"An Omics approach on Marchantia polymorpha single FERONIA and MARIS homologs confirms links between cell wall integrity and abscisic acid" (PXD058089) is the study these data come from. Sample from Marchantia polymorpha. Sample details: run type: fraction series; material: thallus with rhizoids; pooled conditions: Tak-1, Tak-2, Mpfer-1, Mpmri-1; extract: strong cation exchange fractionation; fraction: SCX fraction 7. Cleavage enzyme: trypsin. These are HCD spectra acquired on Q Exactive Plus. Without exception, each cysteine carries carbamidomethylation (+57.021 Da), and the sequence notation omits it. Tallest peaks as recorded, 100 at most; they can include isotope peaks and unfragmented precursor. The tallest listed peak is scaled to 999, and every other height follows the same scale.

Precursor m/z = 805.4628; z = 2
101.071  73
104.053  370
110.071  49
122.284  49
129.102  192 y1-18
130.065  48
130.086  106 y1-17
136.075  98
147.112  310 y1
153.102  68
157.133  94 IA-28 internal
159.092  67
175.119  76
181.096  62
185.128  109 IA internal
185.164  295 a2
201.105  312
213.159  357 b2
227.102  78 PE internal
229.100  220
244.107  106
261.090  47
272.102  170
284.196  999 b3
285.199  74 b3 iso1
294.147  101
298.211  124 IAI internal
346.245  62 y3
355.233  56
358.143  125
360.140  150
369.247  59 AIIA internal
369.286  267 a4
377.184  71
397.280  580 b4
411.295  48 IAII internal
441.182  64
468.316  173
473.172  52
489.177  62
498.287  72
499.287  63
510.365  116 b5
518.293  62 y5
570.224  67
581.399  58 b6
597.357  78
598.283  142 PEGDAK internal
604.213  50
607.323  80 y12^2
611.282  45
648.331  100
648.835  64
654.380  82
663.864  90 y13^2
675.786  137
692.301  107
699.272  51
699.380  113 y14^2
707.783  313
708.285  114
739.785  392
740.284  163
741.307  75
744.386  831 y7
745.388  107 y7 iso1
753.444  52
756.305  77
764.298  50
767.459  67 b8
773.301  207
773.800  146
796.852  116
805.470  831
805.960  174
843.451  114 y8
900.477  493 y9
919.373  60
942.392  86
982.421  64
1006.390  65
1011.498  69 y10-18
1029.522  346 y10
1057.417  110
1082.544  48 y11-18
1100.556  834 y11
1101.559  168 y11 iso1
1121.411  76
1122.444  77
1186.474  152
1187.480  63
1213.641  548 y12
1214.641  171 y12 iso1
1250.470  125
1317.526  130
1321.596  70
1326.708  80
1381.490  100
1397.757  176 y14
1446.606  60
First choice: VIAIIAEGVPEGDAKK
ID confidence: 99%
Modified residues: none | Molecular formula: C72H124N18O23 | Monoisotopic mass: 1608.9087 Da | Explained intensity: 52% | Cleavages seen: 11 of 15 | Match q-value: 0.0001